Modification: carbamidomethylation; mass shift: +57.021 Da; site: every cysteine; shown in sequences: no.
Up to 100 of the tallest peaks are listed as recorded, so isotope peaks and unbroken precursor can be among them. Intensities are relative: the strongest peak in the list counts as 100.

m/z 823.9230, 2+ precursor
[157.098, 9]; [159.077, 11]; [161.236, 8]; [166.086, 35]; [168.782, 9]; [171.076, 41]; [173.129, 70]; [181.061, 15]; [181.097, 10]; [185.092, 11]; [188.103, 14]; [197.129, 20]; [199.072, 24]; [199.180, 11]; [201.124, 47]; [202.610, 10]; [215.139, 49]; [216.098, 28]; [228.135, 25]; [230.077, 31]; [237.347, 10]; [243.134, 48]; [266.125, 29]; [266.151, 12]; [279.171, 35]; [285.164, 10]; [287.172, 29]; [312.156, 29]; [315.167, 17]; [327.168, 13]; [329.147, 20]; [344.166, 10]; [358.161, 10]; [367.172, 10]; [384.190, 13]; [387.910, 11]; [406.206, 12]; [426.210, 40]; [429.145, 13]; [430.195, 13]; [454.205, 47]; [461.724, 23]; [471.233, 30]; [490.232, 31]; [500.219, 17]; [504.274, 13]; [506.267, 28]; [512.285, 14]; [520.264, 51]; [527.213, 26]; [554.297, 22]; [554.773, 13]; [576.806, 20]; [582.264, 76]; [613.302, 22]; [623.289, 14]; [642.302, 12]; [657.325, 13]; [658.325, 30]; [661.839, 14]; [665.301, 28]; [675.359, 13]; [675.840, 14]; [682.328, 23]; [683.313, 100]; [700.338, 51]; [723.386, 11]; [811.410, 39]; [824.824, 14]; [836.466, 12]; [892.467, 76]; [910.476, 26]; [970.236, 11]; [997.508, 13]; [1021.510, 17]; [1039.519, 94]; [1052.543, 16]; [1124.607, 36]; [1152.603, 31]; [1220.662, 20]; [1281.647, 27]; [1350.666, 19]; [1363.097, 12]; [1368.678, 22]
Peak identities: b6 = 683.313, b9 = 1039.519, b5 = 582.264, b8-H2O = 892.467, b9++ = 520.264, b4 = 454.205, b2-H2O = 171.076, a4 = 426.210, b7 = 811.410, a10 = 1124.607, y1 = 166.086, y2 = 279.171, b10 = 1152.603, b6-H2O = 665.301, b11 = 1281.647, b8 = 910.476, b12 = 1368.678, b10++ = 576.806, b12-H2O = 1350.666, b9-H2O = 1021.510, b12-H2O++ = 675.840, b7++ = 406.206, int TQH = 367.172
Best hit: STQHQTKVEIESLF
Confidence: 0.99
PTMs: none
Formula: C72H115N19O25
Protein match: Heat shock 70 kDa protein C (hsp-3, P27420)
Residues: 305-318
Protein's organism: Caenorhabditis elegans
Neutral mass: 1645.831 Da
Residues the ladder does not order: S1-H4

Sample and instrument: The sample derives from Caenorhabditis elegans. Experimental condition: strain: syp-4::ha(ie29); gfp::cosa-1(meIs8); genotype: HA-tagged SYP-4, GFP-tagged COSA-1; material: meiotic nuclei from germline; time: young adult (48 hours after L1); medium: peptone-enriched nematode growth medium with E. coli OP50; treatment: bait: anti-HA antibody (SYP-4::HA); extract: anti-HA immunoprecipitation, in-gel digestion. The protease used was chymotrypsin.